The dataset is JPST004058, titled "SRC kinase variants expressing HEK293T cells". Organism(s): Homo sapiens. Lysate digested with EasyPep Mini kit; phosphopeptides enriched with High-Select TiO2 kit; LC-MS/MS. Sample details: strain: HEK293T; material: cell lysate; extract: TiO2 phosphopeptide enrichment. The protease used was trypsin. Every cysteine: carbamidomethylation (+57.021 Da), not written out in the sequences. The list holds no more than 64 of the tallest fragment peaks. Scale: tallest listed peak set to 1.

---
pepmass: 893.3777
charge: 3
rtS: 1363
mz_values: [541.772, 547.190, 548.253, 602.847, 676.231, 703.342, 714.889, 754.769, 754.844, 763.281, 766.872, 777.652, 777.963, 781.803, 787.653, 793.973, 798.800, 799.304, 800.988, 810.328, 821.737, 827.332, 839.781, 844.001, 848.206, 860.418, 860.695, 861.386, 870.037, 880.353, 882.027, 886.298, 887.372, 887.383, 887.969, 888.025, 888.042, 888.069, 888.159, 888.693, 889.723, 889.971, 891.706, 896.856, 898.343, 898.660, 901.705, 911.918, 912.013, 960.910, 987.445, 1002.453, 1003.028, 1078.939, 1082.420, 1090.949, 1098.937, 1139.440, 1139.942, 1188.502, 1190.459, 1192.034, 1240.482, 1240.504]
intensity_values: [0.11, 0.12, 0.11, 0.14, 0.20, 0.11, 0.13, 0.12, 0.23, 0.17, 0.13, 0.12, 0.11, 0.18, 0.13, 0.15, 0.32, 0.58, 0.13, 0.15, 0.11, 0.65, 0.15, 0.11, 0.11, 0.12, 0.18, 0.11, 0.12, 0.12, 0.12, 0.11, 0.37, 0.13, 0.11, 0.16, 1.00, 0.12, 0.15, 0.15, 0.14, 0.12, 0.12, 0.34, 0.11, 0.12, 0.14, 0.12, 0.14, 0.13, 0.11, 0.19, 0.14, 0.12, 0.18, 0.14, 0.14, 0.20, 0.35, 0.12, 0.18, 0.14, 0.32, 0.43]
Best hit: VVTTNY[+79.9663]KPVANHQY[+79.9663]NIEY[+79.9663]ER (prob. 0.99)
PTMs: phosphorylation on Y6, phosphorylation on Y14 and phosphorylation on Y18; Theoretical neutral mass: 2677.1016 Da; Bonds covered: 10 of 19; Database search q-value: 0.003; Protein: General transcription factor IIF subunit 2 (GTF2F2, P13984); Protein positions: 148-167; Precursor neutral mass: 2677.111 Da; Order not fixed by the main ion series: P8-V9, N11-Q13, Y14-I16, Y18-R20
Fragment assignments: 547.190 is y3, 676.231 is y4, 763.281 is y10²⁺, 798.800 is y11²⁺, 896.856 is y13²⁺, 960.910 is y14²⁺, 1082.420 is y15²⁺, 1139.440 is y16²⁺, 1240.482 is y18²⁺, 827.332 is y18³⁺, 541.772 is b9²⁺, 766.872 is b13²⁺, 754.769 is y10-NH3²⁺, 887.372 is precursor-H2O³⁺, 799.304 is y11²⁺ iso1, 1139.942 is y16²⁺ iso1